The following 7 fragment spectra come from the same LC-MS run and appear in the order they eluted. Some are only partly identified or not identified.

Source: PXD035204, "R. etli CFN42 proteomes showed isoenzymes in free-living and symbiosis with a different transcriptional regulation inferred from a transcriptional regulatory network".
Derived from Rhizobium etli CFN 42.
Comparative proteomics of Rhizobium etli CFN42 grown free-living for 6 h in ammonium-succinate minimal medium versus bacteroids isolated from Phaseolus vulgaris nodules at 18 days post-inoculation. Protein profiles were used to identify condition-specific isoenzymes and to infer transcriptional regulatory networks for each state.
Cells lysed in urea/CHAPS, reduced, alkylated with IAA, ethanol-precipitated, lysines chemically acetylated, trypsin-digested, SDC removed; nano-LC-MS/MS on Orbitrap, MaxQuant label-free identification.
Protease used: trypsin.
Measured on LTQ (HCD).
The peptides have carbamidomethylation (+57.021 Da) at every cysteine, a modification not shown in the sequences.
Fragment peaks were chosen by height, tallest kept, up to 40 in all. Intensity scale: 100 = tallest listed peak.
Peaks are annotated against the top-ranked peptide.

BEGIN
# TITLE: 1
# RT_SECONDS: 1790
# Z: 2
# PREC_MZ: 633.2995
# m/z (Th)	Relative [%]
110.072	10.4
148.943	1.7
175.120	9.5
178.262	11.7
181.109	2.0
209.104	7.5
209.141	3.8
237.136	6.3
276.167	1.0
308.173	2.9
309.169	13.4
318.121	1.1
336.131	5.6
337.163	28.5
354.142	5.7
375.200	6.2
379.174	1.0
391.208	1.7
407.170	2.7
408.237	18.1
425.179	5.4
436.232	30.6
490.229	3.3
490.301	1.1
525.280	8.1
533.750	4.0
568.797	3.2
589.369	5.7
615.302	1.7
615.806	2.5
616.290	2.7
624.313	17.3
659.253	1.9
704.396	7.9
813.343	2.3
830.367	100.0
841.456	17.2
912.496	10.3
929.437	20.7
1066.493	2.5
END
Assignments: y1 (175.120), y3 (375.200), y4 (490.229), y7 (830.367), y8 (929.437), y9 (1066.493), y9 2+ (533.750), b4 (337.163), b5 (436.232), y7-NH3 (813.343), y7-NH3 2+ (407.170), a4 (309.169), a5 (408.237), internal AH-CO (181.109), internal AH (209.104), internal HV-CO (209.141), internal HV (237.136), internal AHV (308.173), Imm-H (110.072)
Call: GAAHVPNEDAER
Conf.: 98%
Precursor neutral mass: 1264.584 Da | Residues whose order the peaks leave open: G1-A3, P6-E8, A10-E11
Apparently also in the isolation window: ESHAHDVTITR/2 at m/z 633.32, with y2 (276.167), b3 (354.142), b4 (425.179), y4 (490.301), y5 (589.369), y6 (704.396), y7 (841.456), y8 (912.496)

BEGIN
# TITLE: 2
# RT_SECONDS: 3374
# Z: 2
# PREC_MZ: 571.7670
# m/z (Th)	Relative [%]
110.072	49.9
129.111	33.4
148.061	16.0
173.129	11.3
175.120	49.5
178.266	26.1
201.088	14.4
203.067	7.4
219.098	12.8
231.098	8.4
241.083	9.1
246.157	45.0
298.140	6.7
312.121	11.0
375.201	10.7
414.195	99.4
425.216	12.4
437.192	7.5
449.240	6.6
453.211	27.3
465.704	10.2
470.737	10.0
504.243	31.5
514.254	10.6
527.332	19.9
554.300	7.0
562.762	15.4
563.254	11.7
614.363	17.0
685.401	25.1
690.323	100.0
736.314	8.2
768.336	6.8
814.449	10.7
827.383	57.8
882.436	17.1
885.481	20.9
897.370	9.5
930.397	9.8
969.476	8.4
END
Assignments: no assignments
Call: no confident match
Precursor neutral mass: 1141.519 Da

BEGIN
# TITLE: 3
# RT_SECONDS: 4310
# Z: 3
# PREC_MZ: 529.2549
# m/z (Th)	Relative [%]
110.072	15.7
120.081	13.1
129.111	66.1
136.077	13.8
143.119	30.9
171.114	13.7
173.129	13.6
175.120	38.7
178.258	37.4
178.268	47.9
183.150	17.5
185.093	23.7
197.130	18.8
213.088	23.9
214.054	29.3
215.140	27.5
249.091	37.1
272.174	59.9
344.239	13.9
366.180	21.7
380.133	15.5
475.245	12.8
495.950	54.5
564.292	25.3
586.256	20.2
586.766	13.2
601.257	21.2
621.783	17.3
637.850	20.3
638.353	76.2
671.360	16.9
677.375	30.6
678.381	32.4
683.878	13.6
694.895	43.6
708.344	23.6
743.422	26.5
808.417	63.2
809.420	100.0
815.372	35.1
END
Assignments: no assignments
Call: none found
Precursor neutral mass: 1584.743 Da

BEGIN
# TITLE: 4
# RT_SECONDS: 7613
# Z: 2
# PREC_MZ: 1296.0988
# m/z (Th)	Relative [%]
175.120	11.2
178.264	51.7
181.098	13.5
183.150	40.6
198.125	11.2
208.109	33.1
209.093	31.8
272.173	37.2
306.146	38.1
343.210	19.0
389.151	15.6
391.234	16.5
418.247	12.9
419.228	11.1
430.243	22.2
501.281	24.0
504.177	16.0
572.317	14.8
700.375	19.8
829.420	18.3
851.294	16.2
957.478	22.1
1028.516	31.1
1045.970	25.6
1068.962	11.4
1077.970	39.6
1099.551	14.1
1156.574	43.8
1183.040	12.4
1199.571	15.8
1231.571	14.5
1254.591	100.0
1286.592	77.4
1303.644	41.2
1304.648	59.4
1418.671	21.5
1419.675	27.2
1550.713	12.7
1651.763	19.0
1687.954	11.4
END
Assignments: no assignments
Call: unidentified
Precursor neutral mass: 2590.183 Da
A peptide near this m/z would explain some peaks: QPPLPSGM[Oxidation]DTMDFGAAQEQAASAPR/2 at m/z 1295.09, with y1 (175.120), y2 (272.173), y3 (343.210), y4 (430.243), y5 (501.281), y6 (572.317), y7 (700.375), y8 (829.420), y9 (957.478), y10 (1028.516), y11 (1099.551), y12 (1156.574), y13 (1303.644), y14 (1418.671)

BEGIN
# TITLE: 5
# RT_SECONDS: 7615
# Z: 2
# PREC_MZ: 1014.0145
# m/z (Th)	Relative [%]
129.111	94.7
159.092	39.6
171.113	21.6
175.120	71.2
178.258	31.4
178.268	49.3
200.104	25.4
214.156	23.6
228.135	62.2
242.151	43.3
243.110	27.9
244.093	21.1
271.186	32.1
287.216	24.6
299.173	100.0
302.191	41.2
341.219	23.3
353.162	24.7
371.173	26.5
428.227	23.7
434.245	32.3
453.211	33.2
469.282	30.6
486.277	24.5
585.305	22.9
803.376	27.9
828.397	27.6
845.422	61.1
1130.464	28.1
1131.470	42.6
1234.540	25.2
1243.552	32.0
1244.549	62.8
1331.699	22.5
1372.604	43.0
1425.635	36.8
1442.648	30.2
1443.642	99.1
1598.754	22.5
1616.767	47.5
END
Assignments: no assignments
Call: unidentified
Precursor neutral mass: 2026.014 Da

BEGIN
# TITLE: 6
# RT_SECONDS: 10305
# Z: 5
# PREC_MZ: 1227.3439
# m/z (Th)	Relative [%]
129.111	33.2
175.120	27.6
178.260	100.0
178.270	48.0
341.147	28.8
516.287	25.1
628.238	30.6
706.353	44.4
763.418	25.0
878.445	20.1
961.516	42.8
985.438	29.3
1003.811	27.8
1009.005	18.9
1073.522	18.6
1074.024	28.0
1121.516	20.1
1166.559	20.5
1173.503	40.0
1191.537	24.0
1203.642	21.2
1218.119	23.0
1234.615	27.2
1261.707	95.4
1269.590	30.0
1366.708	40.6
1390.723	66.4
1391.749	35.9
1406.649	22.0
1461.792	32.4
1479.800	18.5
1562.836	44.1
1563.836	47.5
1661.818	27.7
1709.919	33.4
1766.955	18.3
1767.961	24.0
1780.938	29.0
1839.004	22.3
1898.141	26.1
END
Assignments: no assignments
Call: none found
Precursor neutral mass: 6131.683 Da

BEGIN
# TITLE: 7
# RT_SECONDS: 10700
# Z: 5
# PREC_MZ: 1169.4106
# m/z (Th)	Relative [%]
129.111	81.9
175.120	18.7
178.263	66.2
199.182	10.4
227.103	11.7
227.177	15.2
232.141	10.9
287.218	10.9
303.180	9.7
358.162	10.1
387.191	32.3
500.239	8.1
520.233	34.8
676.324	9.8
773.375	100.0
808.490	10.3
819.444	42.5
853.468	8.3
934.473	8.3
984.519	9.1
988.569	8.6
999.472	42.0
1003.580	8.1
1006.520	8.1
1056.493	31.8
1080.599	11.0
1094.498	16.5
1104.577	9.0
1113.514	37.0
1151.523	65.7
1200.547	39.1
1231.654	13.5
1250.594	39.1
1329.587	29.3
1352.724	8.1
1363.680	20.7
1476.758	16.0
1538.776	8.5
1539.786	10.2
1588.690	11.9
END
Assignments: no assignments
Call: none found
Precursor neutral mass: 5842.017 Da